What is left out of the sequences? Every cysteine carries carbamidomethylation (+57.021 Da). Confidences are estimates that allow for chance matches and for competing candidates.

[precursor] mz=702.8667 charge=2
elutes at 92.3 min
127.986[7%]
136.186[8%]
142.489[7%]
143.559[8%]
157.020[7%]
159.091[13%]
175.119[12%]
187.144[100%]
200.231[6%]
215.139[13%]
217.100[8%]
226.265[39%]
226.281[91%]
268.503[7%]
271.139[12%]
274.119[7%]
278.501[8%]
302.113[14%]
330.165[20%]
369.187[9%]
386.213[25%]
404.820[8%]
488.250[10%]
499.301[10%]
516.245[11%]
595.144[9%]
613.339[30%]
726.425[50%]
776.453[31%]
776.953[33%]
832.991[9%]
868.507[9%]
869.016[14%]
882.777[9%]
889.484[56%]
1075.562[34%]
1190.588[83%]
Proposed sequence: TIDWYINLPNR
Probability correct: 0.99
Modifications: none
Calculated mass: 1403.7197 Da
Error: -0.6 ppm
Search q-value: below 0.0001
Protein: NAD(P)-binding domain-containing protein (CHLRE_02g083800v5, A0A2K3E0N9)
Residues: 325-335
Species: Chlamydomonas reinhardtii
Stretches of unproven order: T1-I2, P9-N10
Peak identities: 159.091 [imm W] | 175.119 [y1] | 187.144 [a2] | 215.139 [b2] | 274.119 [internal-DW-CO] | 302.113 [internal-DW] | 330.165 [b3] | 369.187 [y3-NH3] | 386.213 [y3] | 488.250 [a4] | 499.301 [y4] | 516.245 [b4] | 613.339 [y5] | 726.425 [y6] | 889.484 [y7] | 1075.562 [y8] | 1190.588 [y9]

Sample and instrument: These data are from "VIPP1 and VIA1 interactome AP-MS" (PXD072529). Species listed for the study: Synechocystis sp. PCC 6803 and Chlamydomonas reinhardtii. Digestion was done with trypsin. Fragmentation = HCD.